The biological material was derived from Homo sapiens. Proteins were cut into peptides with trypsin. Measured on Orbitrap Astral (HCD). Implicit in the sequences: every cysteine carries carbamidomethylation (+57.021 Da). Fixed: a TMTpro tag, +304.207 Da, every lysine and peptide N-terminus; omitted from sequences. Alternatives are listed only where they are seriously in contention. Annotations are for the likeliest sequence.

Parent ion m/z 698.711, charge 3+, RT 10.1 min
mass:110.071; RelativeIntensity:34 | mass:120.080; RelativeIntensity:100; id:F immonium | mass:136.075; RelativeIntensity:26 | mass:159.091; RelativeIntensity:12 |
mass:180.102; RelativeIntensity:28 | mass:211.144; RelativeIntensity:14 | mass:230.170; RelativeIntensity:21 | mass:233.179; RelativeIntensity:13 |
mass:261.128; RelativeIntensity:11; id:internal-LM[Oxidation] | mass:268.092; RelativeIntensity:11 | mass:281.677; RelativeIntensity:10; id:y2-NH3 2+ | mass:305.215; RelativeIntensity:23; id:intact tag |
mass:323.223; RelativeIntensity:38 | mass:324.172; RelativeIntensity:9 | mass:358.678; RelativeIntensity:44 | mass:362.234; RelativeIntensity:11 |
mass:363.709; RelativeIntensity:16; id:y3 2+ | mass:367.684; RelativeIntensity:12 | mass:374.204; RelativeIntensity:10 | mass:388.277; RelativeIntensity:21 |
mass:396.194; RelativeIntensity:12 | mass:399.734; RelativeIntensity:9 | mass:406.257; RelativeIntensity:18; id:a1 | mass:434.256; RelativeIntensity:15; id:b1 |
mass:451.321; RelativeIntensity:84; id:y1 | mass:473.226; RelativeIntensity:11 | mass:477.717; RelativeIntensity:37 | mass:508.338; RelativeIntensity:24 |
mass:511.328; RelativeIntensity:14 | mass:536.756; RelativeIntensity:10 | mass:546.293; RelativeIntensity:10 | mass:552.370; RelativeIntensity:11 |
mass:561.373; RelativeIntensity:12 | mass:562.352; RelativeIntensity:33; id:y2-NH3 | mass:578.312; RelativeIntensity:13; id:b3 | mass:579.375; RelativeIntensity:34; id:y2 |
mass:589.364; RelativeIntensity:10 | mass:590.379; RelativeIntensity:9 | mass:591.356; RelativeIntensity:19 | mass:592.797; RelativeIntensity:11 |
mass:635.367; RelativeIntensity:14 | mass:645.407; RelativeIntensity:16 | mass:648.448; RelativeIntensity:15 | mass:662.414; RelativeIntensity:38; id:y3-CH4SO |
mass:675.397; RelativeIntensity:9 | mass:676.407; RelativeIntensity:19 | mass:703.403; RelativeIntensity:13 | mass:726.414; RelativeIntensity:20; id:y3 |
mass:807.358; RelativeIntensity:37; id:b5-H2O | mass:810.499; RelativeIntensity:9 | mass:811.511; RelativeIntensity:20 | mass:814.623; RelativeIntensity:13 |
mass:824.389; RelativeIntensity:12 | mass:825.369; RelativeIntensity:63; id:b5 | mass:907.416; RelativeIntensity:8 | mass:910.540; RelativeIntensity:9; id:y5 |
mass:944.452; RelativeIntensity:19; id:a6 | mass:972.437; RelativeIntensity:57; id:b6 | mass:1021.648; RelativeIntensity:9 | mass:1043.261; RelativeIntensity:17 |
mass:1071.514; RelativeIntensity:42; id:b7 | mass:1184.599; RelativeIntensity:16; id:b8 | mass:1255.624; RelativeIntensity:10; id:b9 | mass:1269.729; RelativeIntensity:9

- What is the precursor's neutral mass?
  A neutral mass of 2093.111 Da follows from (m/z − 1.00728) × 3.

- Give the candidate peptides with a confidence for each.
  ESGCSFVLALM[Oxidation]QK (prob. 0.99)

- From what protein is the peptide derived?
  Calpain-1 catalytic subunit (CAPN1, P07384), residues 414 to 426.

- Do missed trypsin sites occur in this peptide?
  No.

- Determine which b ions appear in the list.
  b1, b3, b5, b6, b7, b8 and b9.